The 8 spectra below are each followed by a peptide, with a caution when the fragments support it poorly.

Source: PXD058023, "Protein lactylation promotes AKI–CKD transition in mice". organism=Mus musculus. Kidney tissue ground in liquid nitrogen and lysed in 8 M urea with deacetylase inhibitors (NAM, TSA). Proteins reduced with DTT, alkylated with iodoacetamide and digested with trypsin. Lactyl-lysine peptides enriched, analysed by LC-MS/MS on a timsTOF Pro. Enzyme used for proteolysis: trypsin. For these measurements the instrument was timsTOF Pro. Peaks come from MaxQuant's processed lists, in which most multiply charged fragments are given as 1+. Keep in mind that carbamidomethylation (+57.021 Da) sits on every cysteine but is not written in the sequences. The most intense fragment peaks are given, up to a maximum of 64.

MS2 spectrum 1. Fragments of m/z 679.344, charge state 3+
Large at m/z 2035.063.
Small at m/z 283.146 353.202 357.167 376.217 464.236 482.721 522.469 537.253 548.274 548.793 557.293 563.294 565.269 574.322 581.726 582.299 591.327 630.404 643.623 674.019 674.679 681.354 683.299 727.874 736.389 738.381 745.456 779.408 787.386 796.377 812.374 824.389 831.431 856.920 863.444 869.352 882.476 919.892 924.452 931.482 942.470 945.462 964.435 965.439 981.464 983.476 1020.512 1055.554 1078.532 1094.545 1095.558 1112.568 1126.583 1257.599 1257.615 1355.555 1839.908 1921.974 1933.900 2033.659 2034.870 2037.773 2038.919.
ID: HENAIK(hib)YLGQDYETLR [fairly high]
Intensity explained: 34%
Protein: Calpain-1 catalytic subunit (Capn1, O35350)
Observed mass: 2035.010 Da
Peak annotations: 283.15 b5^2, 482.72 y8-NH3^2, 548.27 b9-NH3^2, 565.27 b5, 681.35 y5, 727.87 y11-NH3^2, 736.39 y11^2, 779.41 b6, 796.38 y6, 824.39 b13^2, 924.45 y7, 942.47 b7, 964.44 y8-NH3, 965.44 y8-NH3 13C, 981.46 y8, 1055.55 b8, 1094.55 y9, 1095.56 b9-NH3, 1112.57 b9, 1257.62 y10

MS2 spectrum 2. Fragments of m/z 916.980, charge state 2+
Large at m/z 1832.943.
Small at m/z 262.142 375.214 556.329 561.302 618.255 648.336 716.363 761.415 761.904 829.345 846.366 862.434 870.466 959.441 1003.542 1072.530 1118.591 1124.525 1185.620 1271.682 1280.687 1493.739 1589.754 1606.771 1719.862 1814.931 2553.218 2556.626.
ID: ILDK(hib)CNEIISWLDK [fairly high]
Intensity explained: 85%
Protein: Heat shock cognate 71 kDa protein (Hspa8, P63017)
Observed mass: 1831.945 Da
Peak annotations: 262.14 y2, 556.33 b4, 561.30 y4, 618.26 internal K(hib)CNE, 648.34 y5, 716.36 b5, 761.42 y6, 959.44 b7, 1003.54 y8, 1072.53 b8, 1185.62 b9, 1589.75 y12-NH3, 1606.77 y12, 1719.86 y13, 1832.94 p

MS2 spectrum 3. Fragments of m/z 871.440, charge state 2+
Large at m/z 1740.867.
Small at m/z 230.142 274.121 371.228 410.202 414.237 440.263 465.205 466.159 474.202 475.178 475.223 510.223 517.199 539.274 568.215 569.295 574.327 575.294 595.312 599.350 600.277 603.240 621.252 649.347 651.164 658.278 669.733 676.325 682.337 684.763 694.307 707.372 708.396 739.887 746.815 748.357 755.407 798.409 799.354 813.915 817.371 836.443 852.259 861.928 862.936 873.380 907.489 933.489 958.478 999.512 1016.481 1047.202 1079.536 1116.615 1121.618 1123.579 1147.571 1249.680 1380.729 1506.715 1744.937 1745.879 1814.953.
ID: ESFEQK(hib)AQLDSFVK [low]
Observed mass: 1740.865 Da
Peak annotations: 414.24 internal QK(hib)A, 475.18 b4-H2O, 595.31 y5, 603.24 b5-H2O, 621.25 b5, 708.40 y6, 798.41 y13-NH3^2, 817.37 b6-H2O, 836.44 y7, 862.94 p-NH3^2, 907.49 y8, 1016.48 b8-H2O, 1121.62 y9, 1147.57 b9, 1249.68 y10

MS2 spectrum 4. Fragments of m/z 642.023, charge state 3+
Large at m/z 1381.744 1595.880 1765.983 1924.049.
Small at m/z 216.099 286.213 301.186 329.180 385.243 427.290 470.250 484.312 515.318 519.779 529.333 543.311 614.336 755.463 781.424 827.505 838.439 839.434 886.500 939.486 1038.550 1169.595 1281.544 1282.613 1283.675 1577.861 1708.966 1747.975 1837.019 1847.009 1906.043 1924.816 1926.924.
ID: SAGIK(hib)VIMVTGDHPITAK [fairly high]
Intensity explained: 92%
Observed mass: 1923.047 Da
Peak annotations: 216.10 b3, 301.19 y3-H2O, 329.18 b4, 385.24 internal GIK(hib), 427.29 internal IK(hib)V, 470.25 y9^2, 484.31 internal GIK(hib)V, 515.32 a5, 519.78 y10^2, 529.33 y5, 543.31 b5, 755.46 b7, 781.42 y7, 838.44 y8, 886.50 b8, 939.49 y9, 1038.55 y10, 1169.60 y11, 1381.74 y13, 1577.86 y14-H2O, 1595.88 y14, 1708.97 y15, 1747.98 y16-H2O, 1765.98 y16, 1837.02 y17, 1924.05 p

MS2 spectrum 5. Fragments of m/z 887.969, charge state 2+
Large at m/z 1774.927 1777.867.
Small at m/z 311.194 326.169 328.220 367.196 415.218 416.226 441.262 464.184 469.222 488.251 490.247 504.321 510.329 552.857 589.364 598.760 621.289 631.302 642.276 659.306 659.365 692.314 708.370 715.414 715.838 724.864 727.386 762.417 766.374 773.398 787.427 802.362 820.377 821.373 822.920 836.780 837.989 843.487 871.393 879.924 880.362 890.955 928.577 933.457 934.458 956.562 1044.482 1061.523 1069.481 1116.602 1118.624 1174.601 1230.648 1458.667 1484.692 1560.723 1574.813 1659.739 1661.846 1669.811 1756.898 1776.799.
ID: IK(hib)CLLQIQASSGENK [low]
Observed mass: 1773.923 Da
Peak annotations: 311.19 b2-NH3, 328.22 b2, 488.25 b3, 621.29 y6, 692.31 y7, 715.84 y13-NH3^2, 802.36 y8-H2O, 820.38 y8, 822.92 y14-NH3^2, 933.46 y9, 1044.48 y10-NH3, 1061.52 y10, 1174.60 y11, 1661.85 y14, 1774.93 p

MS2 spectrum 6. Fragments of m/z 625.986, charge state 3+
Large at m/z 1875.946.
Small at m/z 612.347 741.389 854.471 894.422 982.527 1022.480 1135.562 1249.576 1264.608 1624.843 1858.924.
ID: HNHYQK(hib)QLEISHQK [very low]
Observed mass: 1874.936 Da
Peak annotations: 612.35 y5, 741.39 y6, 854.47 y7, 894.42 b6, 982.53 y8, 1022.48 b7, 1135.56 b8, 1264.61 b9, 1624.84 y12, 1875.95 p

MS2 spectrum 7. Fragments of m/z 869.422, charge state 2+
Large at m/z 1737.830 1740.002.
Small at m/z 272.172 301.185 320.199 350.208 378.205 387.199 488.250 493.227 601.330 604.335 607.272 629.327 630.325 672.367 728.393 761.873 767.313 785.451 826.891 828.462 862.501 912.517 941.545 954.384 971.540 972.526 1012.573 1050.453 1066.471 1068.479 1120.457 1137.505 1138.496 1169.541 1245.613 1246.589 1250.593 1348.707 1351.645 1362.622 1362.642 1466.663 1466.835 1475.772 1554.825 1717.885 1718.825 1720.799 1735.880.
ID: K(hib)YDNCWLALTDPR [fairly high]
Intensity explained: 60%
Protein: Phosphoenolpyruvate carboxykinase, cytosolic [GTP] (Pck1, Q9Z2V4)
Observed mass: 1736.829 Da
Peak annotations: 272.17 y2, 350.21 a2, 378.21 b2, 387.20 y3, 488.25 y4, 493.23 b3, 601.33 y5, 607.27 b4, 672.37 y6, 767.31 b5, 785.45 y7, 971.54 y8, 1066.47 b7, 1137.51 b8, 1245.61 y10, 1250.59 b9, 1351.65 b10, 1466.66 b11, 1737.83 p

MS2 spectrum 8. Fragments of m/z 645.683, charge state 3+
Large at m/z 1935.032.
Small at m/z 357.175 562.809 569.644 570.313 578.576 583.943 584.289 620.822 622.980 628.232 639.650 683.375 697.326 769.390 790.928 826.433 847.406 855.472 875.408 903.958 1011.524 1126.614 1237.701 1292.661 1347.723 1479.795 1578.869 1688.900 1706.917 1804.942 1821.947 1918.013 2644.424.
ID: IDQVNQLLELDHQK(hib)R [fairly high]
Intensity explained: 78%
Protein: COP9 signalosome complex subunit 2 (Cops2, P61202)
Observed mass: 1934.027 Da
Peak annotations: 357.18 b3, 562.81 y8^2, 569.64 y13^3, 683.38 y10^2, 769.39 y5, 1011.52 y7, 1237.70 y9, 1347.72 y10-H2O, 1479.80 y11, 1578.87 y12, 1688.90 y13-H2O, 1706.92 y13, 1804.94 y14-NH3, 1821.95 y14, 1935.03 p